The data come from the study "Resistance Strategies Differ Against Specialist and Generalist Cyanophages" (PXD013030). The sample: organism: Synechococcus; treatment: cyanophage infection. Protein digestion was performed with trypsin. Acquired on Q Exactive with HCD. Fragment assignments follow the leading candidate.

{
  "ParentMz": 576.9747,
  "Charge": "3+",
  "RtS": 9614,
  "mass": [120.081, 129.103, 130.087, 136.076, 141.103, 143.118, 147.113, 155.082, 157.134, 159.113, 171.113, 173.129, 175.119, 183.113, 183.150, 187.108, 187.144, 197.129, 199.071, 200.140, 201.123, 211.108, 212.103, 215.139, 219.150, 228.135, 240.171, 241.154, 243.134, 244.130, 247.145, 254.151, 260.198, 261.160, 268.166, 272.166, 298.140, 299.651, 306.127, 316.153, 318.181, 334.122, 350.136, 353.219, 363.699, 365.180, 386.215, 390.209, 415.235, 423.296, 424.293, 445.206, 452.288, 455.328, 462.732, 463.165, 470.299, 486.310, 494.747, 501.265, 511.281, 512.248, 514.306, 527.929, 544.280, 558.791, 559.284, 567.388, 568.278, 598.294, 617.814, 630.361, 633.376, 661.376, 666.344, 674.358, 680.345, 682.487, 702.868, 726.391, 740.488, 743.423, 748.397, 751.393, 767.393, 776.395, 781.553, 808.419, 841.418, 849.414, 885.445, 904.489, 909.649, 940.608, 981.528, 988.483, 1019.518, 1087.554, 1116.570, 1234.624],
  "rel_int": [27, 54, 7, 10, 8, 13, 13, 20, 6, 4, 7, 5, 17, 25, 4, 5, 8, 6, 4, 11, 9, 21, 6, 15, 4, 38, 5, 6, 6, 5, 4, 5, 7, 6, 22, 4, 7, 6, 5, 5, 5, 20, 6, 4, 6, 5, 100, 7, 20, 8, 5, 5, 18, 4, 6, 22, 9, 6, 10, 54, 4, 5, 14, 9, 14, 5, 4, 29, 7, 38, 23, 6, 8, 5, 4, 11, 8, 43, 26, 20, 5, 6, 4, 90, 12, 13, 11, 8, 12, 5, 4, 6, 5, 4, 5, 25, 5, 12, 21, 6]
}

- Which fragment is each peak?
  Imm-F = 120.081; int GL-CO = 143.118; int PG = 155.082; int GL = 171.113; y1 = 175.119; a2 = 200.140; b2-NH3 = 211.108; int NP = 212.103; int FV-CO = 219.150; b2 = 228.135; int DK = 244.130; int FV = 247.145; int LF = 261.160; int PGL = 268.166; y5++ = 299.651; int GLF = 318.181; y6++ = 363.699; b4-NH3 = 365.180; y3 = 386.215; int PGLF = 415.235; y8++ = 494.747; y13+++ = 501.265; int PGLFV = 514.306; y9++ = 544.280; y5 = 598.294; y10++ = 617.814; int PGLFVF = 661.376; y11++ = 674.358; y12++ = 702.868; y6 = 726.391; y13++ = 751.393; y14++ = 808.419; y7 = 841.418; y8 = 988.483; y9 = 1087.554; y10 = 1234.624

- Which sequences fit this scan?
  INPGLFVFDKPDPNR (99%)